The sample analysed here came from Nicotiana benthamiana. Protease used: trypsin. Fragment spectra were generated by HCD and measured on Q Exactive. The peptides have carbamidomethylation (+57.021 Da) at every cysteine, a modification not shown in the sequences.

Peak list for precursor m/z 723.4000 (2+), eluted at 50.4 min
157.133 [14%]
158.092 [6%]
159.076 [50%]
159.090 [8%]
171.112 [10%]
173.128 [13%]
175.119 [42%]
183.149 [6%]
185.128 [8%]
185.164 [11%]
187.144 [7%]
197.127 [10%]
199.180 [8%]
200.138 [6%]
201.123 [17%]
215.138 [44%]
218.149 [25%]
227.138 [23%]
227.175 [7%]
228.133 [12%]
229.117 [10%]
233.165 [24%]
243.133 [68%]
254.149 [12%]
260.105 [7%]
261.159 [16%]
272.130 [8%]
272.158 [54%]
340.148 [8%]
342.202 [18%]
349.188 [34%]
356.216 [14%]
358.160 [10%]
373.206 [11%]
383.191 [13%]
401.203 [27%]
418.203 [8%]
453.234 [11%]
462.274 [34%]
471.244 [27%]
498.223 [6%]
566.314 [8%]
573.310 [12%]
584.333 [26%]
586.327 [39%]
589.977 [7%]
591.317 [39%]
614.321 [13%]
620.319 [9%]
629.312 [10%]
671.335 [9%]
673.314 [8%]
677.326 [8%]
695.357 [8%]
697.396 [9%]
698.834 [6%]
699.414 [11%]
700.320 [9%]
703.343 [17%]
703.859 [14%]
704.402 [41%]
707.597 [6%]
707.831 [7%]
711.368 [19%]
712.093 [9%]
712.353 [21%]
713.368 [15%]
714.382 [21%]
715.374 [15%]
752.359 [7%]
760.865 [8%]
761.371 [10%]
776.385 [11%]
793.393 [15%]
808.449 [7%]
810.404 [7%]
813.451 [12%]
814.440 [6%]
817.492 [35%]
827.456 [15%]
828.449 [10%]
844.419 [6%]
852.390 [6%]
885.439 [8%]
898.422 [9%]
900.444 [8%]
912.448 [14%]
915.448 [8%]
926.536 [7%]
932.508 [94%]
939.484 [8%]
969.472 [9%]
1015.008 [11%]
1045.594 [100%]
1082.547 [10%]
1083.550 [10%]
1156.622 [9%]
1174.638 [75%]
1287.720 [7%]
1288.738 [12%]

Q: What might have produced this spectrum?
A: SALELDLLELMAK (confident, 99%)

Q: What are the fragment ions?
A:
157.133 internal-AL-CO
159.076 b2
185.128 internal-AL
199.180 internal-LL-CO
200.138 y2-H2O
201.123 y2-NH3
215.138 internal-LE-CO
218.149 y2
227.175 internal-LL
229.117 internal-LD
243.133 internal-LE
254.149 b3-H2O
272.158 b3
340.148 internal-ELD-H2O
342.202 internal-LDL
349.188 y3
356.216 internal-LEL
358.160 internal-ELD
373.206 a4
383.191 b4-H2O
401.203 b4
462.274 y4
471.244 internal-LELD
573.310 y5-H2O
591.317 y5
629.312 b6
704.402 y6
817.492 y7
932.508 y8
1045.594 y9
1156.622 y10-H2O
1174.638 y10
1287.720 y11

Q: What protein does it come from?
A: Catechol O-methyltransferase (OMT I-b, Q04065, Nicotiana tabacum), residues 38 to 50.

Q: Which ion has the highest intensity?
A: m/z: 1045.594 | Ion: y9 | Description: the last 9 residues (LDLLELMAK), charge 1+

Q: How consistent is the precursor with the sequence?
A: Since the calculated m/z is 723.3996, the error works out to +0.5 ppm.

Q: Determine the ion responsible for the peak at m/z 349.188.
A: m/z 349.188 is y3: the last 3 residues (MAK), charge 1+.